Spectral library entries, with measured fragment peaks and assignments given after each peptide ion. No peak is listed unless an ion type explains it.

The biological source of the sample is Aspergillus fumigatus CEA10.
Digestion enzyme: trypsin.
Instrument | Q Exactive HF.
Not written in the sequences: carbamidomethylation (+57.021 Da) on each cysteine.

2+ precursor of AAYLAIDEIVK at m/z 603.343
BEGIN PEAKS
129.103 (10) = y1-H2O
136.076 (100) = Y immonium
246.181 (10) = y2
306.143 (14) = b3
358.161 (17) = internal IDE
429.198 (18) = internal AIDE
488.306 (8) = y4
716.418 (9) = y6
787.456 (23) = y7
900.539 (10) = y8
END PEAKS
Confidence in the match: 0.99